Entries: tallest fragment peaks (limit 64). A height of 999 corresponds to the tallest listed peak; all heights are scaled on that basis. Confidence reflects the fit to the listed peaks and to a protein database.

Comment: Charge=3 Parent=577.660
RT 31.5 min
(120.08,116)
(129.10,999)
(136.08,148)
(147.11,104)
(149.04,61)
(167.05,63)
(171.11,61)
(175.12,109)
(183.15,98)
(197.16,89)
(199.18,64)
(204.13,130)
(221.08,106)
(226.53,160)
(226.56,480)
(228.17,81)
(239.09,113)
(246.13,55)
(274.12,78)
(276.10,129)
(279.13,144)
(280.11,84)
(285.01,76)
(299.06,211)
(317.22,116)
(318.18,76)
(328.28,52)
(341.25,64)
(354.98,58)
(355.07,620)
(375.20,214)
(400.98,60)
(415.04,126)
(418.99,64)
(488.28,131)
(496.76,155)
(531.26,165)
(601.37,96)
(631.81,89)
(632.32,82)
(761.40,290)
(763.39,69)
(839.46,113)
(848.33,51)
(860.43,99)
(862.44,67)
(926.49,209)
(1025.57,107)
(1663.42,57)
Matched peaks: 129.10 y1-H2O+, 147.11 y1+, 204.13 y2+, 318.18 y4+, 341.25 b3+, 375.20 y5+, 488.28 y6+, 601.37 y7+, 631.81 y13++, 761.40 y8+
Potential peptides:
  KLVKPGM(+15.99)TVC(+57.02)IIGGGGK (98%)
Mods: oxidation on M7 and carbamidomethylation on C10
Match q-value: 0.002

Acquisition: The sample was sourced from Fervidobacterium pennivorans DSM 9078. Sample details: strain: DSM 9078; genome: CP003260. Protein cleavage by trypsin. The mass spectrometer was Orbitrap Exploris 480.